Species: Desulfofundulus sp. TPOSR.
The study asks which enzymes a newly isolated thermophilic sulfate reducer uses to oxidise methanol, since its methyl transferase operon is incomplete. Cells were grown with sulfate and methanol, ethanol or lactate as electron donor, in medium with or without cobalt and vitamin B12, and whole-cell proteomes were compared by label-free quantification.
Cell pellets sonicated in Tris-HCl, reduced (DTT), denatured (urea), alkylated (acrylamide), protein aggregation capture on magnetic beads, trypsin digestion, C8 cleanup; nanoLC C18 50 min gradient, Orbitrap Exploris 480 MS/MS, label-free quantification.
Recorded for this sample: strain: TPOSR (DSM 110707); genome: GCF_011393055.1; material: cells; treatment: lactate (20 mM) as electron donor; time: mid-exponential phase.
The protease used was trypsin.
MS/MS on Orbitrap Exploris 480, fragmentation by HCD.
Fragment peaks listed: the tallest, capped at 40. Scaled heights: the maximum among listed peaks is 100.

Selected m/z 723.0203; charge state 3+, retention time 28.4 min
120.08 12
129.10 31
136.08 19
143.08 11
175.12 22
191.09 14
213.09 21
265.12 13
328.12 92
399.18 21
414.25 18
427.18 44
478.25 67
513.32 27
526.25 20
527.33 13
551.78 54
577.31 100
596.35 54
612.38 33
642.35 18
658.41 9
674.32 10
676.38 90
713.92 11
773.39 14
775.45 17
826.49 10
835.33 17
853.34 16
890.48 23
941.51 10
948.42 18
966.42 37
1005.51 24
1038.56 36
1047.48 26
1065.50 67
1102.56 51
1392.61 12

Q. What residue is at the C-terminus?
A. Arginine (R)

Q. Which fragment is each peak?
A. 136.08 (imm Y), 175.12 (y1), 213.09 (int. PD), 265.12 (a2), 328.12 (int. PDD), 414.25 (y4-CH4SO), 427.18 (int. VPDD), 478.25 (y4), 513.32 (y5-CH4SO), 526.25 (int. PDDVV), 551.78 (y10++), 577.31 (y5), 612.38 (y6-CH4SO), 676.38 (y6), 775.45 (y7), 826.49 (y8-CH4SO), 835.33 (b7-H2O), 853.34 (b7), 890.48 (y8), 941.51 (y9-CH4SO), 948.42 (b8-H2O), 966.42 (b8), 1005.51 (y9), 1038.56 (y10-CH4SO), 1047.48 (b9-H2O), 1065.50 (b9), 1102.56 (y10), 1392.61 (b12)

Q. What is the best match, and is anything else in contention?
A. EYMDKGELVPDDVVVGM[+15.9949]VR, 0.99